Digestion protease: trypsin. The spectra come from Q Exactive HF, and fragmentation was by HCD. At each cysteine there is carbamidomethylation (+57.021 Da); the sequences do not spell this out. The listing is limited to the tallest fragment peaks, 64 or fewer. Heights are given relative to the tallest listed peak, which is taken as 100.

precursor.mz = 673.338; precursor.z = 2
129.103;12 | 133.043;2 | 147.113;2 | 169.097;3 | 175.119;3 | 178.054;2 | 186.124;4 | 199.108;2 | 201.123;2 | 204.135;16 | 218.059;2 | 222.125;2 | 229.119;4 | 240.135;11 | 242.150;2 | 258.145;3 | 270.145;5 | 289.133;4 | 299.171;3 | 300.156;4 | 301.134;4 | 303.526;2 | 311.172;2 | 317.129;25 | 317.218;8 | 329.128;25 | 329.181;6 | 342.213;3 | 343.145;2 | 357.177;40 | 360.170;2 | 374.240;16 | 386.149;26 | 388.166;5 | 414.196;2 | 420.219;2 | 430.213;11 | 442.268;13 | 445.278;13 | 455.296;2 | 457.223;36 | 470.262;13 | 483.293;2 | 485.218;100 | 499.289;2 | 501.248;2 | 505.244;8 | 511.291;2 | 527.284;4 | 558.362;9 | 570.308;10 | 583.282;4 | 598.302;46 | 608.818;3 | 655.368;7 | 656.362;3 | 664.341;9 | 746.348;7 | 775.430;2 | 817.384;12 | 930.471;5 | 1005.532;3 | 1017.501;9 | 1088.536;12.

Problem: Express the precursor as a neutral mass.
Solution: 1344.661 Da, the result of (m/z minus 1.00728) times 2.

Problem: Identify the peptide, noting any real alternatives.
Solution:
#1 EKASLAYYASSR, highly likely, 90%

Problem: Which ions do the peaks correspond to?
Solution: 175.119: y1; 240.135: b2-H2O; 258.145: b2; 311.172: b3-H2O; 329.181: b3; 420.219: y4; 457.223: y8-NH3^2+; 511.291: b5-H2O; 583.282: y5; 608.818: y11^2+; 664.341: precursor-H2O^2+; 746.348: y6; 817.384: y7; 930.471: y8; 1017.501: y9; 1088.536: y10

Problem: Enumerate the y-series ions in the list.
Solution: y1, y4, y5, y6, y7, y8, y9, y10 and y11.

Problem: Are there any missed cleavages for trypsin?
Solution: Yes, 1; the enzyme did not cut after K2.

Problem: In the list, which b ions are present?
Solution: b2 and b3.